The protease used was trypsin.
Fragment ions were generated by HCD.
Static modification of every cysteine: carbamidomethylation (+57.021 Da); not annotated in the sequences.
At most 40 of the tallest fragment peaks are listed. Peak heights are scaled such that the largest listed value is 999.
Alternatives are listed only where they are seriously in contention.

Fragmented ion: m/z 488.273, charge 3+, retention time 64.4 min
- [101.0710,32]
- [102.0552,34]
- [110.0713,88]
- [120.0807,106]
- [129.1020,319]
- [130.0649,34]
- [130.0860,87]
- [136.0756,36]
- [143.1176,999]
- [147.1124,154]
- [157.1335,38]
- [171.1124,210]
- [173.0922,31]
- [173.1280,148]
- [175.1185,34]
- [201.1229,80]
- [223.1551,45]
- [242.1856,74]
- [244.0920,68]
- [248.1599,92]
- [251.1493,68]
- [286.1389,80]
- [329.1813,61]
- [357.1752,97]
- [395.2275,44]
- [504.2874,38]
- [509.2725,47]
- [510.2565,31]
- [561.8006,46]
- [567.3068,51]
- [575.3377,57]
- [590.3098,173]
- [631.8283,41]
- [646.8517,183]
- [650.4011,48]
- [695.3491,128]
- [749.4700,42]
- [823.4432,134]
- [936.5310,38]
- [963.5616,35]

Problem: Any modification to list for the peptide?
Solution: Yes, it bears deamidation on N5.

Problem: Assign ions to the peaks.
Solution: 147.11 y1 +K, 248.16 y2 +T, 395.23 y3 +F, 509.27 y4 +N, 695.35 y5 +W, 823.44 y6 +K, 936.53 y7 +I, 504.29 y8(2+) +A, 561.80 y9(2+) +N[Deamidated], 590.31 y10(2+) +G, 646.85 y11(2+) +L, 171.11 b2 +GI, 129.10 y1-H2O, 130.09 y1-NH3, 510.26 b6-NH3, 143.12 a2, 242.19 int. IK, 244.09 int. GN[Deamidated]A, 286.14 int. LGN[Deamidated], 357.18 int. LGN[Deamidated]A, 120.08 immonium F

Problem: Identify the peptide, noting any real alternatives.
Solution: GILGN[Deamidated]AIKWNFTK
Match confidence: 99%

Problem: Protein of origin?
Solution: Phospholipid hydroperoxide glutathione peroxidase GPX4 (GPX4, P36969), residues 155 to 167.

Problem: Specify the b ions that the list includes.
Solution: b2.

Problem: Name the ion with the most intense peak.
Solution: m/z 143.1176 = a2; the first 2 residues (GI), charge 1+, minus CO.

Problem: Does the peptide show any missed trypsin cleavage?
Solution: Missed sites: 1, after K8.